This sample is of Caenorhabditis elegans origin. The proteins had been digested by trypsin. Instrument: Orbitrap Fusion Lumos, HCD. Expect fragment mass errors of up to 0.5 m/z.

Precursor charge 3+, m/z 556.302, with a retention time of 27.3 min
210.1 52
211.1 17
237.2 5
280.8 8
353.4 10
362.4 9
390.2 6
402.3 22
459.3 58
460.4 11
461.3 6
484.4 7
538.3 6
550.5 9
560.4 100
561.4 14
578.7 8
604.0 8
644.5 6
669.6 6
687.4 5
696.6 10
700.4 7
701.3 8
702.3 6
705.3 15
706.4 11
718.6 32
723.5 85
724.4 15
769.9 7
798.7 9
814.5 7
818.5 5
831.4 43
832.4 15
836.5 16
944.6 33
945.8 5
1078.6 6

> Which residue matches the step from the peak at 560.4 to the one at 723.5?
With a residue mass of 163.1, tyrosine (Y) matches the gap of 163.1.

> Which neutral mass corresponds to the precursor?
Neutral mass: 1665.884 Da; formula: (m/z − 1.00728) × 3.

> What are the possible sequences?
AGFNAKELLYTGNLR (confidence 99%)

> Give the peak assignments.
402.3 → y3 +NLR
459.3 → y4 +G
560.4 → y5 +T
280.8 → y5(2+)
723.5 → y6 +Y
362.4 → y6(2+)
836.5 → y7 +L
1078.6 → y9 +EL
604.0 → y10(2+) +K
696.6 → y12(2+) +NA
769.9 → y13(2+) +F
798.7 → y14(2+) +G
390.2 → b4
831.4 → b8
944.6 → b9 +L
705.3 → y6-H2O
818.5 → y7-H2O
687.4 → y12-H2O(2+)
700.4 → b7-H2O
701.3 → b7-NH3
814.5 → b8-NH3
550.5 → prec-H2O(3+)
460.4 → y4 isotope
561.4 → y5 isotope
724.4 → y6 isotope
832.4 → b8 isotope

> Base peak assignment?
The ion at m/z 560.4 is y5, corresponding to the last 5 residues (TGNLR), charge 1+.

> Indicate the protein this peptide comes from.
Cytochrome b-c1 complex subunit 1, mitochondrial (ucr-1, P98080), residues 401 to 415.